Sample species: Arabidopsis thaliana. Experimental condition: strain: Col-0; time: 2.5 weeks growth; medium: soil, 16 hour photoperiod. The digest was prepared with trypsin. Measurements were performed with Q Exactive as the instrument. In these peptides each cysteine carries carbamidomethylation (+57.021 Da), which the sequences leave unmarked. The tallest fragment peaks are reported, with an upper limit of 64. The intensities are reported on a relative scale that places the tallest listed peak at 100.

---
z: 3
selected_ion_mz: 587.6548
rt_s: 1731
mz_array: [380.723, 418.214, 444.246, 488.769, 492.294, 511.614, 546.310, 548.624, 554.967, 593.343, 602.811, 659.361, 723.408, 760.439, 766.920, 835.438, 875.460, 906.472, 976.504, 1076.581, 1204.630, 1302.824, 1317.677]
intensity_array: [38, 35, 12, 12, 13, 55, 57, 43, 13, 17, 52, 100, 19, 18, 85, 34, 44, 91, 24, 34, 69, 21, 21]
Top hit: VESKLDLTDTIKDGAR, 99%
Mods: none; Formula: C74H129N21O28; Monoisotopic mass: 1759.9316 Da; Error: +6.2 ppm; Explained intensity: 69%; Bonds covered: 9 of 15; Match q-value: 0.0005
Annotated peaks: {"y7++": 380.723, "y4+": 418.214, "b4+": 444.246, "y14+++": 511.614, "y5+": 546.310, "y11++": 602.811, "y12++": 659.361, "y13++": 723.408, "y7+": 760.439, "y14++": 766.920, "y8+": 875.460, "y9+": 976.504, "y11+": 1204.630, "y12+": 1317.677}